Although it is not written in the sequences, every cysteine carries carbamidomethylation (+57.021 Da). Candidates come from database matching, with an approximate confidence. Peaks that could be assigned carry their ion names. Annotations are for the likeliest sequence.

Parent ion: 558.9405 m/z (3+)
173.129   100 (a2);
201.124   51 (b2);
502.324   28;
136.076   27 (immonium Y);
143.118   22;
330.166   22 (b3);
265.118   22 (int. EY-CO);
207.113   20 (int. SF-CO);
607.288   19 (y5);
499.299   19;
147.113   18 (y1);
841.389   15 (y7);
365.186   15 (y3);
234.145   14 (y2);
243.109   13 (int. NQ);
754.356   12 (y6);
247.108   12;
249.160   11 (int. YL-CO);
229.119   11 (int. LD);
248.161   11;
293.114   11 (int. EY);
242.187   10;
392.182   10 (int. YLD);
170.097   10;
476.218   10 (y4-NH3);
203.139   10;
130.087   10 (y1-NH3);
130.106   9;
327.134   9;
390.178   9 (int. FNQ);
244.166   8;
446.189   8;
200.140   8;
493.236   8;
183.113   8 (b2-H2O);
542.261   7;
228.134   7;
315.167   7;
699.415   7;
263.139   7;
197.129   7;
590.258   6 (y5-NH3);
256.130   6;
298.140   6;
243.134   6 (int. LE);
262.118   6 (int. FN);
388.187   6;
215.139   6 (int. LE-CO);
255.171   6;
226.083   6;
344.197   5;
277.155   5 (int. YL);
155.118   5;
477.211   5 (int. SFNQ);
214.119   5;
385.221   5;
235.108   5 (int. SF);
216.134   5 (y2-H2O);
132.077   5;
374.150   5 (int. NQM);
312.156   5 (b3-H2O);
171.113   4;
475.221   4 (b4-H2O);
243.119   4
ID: SLEYLDLSFNQMSK (99%)
PTMs: none; Formula: C74H115N17O25S; Monoisotopic mass: 1673.7971 Da; Precursor error: +1.5 ppm; Bond coverage: 8 of 13; Residues the ladder does not order: S1-L2, Y4-L7, N10-Q11

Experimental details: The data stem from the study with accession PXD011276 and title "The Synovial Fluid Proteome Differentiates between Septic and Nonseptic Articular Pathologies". The sample under study is from Equus caballus. The sample: material: synovial fluid; health: osteochondrosis; extract: ProteoMiner low-abundance protein enrichment, on-bead tryptic digest. The protein sample was treated with trypsin for digestion. The data come from Q Exactive.